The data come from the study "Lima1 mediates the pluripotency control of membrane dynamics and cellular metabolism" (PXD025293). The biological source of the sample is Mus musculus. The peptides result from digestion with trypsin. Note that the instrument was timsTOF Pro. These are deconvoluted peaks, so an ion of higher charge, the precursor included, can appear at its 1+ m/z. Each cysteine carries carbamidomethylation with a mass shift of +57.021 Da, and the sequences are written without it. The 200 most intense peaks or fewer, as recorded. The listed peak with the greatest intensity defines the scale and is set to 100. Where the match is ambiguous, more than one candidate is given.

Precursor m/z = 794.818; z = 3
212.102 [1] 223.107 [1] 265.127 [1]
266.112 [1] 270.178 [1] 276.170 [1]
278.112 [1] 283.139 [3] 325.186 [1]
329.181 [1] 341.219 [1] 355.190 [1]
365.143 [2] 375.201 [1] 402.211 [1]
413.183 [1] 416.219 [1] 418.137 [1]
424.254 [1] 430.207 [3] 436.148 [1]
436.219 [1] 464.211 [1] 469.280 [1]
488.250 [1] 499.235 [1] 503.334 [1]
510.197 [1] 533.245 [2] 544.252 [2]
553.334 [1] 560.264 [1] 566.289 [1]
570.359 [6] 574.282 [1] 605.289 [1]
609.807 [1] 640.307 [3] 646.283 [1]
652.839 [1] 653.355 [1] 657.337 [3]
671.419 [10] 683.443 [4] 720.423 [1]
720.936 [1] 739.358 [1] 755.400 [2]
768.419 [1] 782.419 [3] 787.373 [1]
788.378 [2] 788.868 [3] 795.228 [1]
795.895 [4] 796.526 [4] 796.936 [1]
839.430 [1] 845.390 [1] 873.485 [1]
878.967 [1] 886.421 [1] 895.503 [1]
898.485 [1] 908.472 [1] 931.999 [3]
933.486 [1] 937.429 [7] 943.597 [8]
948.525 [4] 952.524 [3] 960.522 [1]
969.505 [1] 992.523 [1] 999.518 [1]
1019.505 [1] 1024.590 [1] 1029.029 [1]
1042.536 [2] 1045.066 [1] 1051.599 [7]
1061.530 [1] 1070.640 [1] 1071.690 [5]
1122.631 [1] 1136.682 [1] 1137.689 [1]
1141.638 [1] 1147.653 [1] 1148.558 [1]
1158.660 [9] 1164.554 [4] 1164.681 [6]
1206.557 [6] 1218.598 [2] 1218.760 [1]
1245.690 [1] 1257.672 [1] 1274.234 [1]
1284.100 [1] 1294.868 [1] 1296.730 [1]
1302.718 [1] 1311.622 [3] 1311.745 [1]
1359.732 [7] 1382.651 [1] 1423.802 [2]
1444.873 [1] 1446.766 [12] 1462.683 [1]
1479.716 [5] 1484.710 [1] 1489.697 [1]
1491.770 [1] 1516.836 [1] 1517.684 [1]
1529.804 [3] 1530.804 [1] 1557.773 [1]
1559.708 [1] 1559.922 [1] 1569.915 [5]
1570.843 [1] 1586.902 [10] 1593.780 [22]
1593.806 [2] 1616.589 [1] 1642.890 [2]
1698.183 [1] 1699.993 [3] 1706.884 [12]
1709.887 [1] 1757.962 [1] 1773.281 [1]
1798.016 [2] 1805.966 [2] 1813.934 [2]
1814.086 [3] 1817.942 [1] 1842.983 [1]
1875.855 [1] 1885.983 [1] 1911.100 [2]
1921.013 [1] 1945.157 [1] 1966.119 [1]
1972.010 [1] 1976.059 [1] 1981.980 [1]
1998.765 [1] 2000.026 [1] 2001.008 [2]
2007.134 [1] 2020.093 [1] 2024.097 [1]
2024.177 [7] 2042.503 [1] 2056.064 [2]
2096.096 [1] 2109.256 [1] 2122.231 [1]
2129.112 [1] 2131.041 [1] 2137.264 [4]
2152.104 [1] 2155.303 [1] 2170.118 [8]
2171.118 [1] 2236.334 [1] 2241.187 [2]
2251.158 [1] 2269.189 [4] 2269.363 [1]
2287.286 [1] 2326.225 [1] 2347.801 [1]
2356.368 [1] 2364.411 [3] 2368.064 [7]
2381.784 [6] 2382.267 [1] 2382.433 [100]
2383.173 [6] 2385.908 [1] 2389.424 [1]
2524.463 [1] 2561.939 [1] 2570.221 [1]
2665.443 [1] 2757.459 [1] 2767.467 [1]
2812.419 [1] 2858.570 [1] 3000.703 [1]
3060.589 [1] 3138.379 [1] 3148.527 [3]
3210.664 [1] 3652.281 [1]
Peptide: LNLVQRNVNIFKFIIPNIVK [near certain]
Molecular formula: C113H188N30O26
Theoretical neutral mass: 2381.4311 Da
Bond coverage: 14 of 19
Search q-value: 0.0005
Protein match: L-lactate dehydrogenase A chain (Ldha, P06151)
Residues: 107-126
Taxon: Mus musculus
Stretches of unproven order: V4-V8, P16-N17
Labelled peaks:
mz,ion
341.219,b3
469.280,b8++
553.334,y5-NH3
570.359,y5
683.443,y6
720.423,b12++
796.526,y7
943.597,y8
1051.599,b9
1071.690,y9
1136.682,a10
1137.689,a10 isotope
1147.653,b10-NH3
1164.681,b10
1218.760,y10
1311.745,b11
1586.902,b13
1699.993,b14
2007.134,b17-NH3
2024.177,b17
2109.256,a18
2137.264,b18
2155.303,y18
2236.334,b19
2269.363,y19
2382.433,parent